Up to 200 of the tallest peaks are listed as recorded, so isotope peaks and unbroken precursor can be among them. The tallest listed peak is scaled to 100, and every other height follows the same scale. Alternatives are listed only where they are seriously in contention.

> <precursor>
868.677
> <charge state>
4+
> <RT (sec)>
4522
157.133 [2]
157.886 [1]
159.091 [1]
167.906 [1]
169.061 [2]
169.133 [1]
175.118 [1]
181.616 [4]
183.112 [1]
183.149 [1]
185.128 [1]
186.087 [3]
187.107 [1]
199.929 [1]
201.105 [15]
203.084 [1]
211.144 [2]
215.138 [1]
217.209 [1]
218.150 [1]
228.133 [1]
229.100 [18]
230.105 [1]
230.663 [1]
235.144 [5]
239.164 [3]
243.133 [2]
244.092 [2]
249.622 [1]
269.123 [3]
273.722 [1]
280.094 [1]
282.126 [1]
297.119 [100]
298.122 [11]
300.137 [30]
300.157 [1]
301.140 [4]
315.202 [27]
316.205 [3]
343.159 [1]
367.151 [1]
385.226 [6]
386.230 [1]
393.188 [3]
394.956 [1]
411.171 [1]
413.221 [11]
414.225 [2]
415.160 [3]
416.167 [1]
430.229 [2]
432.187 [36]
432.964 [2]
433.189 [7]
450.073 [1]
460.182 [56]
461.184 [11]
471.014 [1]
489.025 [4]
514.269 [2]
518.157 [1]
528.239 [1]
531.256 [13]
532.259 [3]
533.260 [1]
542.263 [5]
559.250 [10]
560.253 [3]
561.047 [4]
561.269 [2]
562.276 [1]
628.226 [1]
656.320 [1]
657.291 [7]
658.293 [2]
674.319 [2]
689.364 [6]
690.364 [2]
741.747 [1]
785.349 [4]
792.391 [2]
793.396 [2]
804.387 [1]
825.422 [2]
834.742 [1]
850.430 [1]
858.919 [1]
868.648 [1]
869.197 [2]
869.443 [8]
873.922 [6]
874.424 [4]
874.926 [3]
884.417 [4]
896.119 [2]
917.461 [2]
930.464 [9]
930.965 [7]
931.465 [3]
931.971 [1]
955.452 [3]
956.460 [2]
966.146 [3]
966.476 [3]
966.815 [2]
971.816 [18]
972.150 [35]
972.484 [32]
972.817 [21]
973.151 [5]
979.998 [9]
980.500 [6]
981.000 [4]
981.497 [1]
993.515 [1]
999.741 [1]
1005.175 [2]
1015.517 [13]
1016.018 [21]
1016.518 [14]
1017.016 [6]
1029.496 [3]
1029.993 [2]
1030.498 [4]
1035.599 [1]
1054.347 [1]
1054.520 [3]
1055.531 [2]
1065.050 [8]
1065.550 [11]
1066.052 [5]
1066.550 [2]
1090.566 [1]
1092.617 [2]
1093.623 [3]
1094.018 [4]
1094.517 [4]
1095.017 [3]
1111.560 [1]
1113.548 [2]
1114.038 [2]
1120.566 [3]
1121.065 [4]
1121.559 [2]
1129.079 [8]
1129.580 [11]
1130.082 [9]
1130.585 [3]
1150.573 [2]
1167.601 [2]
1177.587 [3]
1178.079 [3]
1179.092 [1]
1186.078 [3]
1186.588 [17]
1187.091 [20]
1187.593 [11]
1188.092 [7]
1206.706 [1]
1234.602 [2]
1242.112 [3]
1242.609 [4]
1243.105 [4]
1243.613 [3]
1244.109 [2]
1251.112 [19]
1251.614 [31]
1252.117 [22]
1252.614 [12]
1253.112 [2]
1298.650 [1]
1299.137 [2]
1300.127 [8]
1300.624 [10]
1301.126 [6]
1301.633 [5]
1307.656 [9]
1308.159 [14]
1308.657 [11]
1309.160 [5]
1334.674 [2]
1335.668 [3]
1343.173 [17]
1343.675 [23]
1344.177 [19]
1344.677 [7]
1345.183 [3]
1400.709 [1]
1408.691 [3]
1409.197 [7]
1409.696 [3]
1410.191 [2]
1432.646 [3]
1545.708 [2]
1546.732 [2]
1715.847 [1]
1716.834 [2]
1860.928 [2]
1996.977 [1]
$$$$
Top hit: [-17.0265]-QGQYVPMAIEDQVAVIYC[+57.0215]GVRGHLDKMDPAK (99%)
PTMs: cyclisation to pyroglutamate on the N-terminus and carbamidomethylation on C18
Formula: C152H239N41O46S3
Explained intensity: 81%
Backbone bonds with an ion: 23 of 30
Protein's organism: Drosophila melanogaster
Order not fixed by the main ion series: Q1-G2, C18-R21, G22-L24, A30-K31
Explained peaks:
297.119: b3
460.182: b4
432.187: a4
972.150: y26 3+ iso1
972.484: y26 3+ iso2
1251.614: y22 2+ iso1
300.137: int PMA
315.202: y3
1343.675: y24 2+ iso1
1252.117: y22 2+ iso2
1016.018: y18 2+ iso1
972.817: y26 3+ iso3
1187.091: y21 2+ iso1
1344.177: y24 2+ iso2
1251.112: y22 2+
971.816: y26 3+
229.100: int PM
1343.173: y24 2+
1186.588: y21 2+
201.105: int PM-CO
1308.159: y23 2+ iso1
1016.518: y18 2+ iso2
1015.517: y18 2+
531.256: a5
1252.614: y22 2+ iso3
1187.593: y21 2+ iso2
298.122: b3 iso1
1065.550: y19 2+ iso1
1308.657: y23 2+ iso2
461.184: b4 iso1
413.221: int PMAI
1129.580: y20 2+ iso1
559.250: b5
1307.656: y23 2+
1130.082: y20 2+ iso2
930.464: y16 2+
979.998: y17 2+
1129.079: y20 2+
1065.050: y19 2+
1188.092: y21 2+ iso3
1344.677: y24 2+ iso3
930.965: y16 2+ iso1
433.189: a4 iso1
1409.197: y25 2+ iso1
657.291: int PMAIED
1017.016: y18 2+ iso3
980.500: y17 2+ iso1
689.364: y6
873.922: y15 2+
542.263: int PMAIE
1309.160: y23 2+ iso3
1066.052: y19 2+ iso2
874.424: y15 2+ iso1
1121.065: y20-NH3 2+ iso1
301.140: int PMA iso1
1243.105: y22-H2O 2+ iso2
1242.609: y22-H2O 2+ iso1
981.000: y17 2+ iso2
1120.566: y20-NH3 2+
874.926: y15 2+ iso2
316.205: y3 iso1
1242.112: y22-H2O 2+
560.253: b5 iso1
1409.696: y25 2+ iso2
1130.585: y20 2+ iso3
186.087: int GQ
1243.613: y22-H2O 2+ iso3
931.465: y16 2+ iso2
1408.691: y25 2+
415.160: int MDPA
532.259: a5 iso1
269.123: a3
1177.587: y21-H2O 2+
658.293: int PMAIED iso1
414.225: int PMAI iso1
690.364: y6 iso1
1066.550: y19 2+ iso3
561.269: y5
1410.191: y25 2+ iso3
243.133: int IE
157.133: int AI-CO
1121.559: y20-NH3 2+ iso2
244.092: int DQ
430.229: y4
169.061: b2
792.391: y14 2+
280.094: b3-NH3
228.133: int QV
981.497: y17 2+ iso3
1298.650: y23-H2O 2+
185.128: int AI
1111.560: y10
804.387: y7
215.138: int IE-CO
218.150: y2
203.084: int MA
562.276: y5 iso1
533.260: a5 iso2
931.971: y16 2+ iso3
416.167: int MDPA iso1
230.105: int PM iso1
343.159: int DQV

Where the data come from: Organism(s): Drosophila melanogaster. Protein cleavage by trypsin. MS instrument: Orbitrap Eclipse | fragmentation: HCD.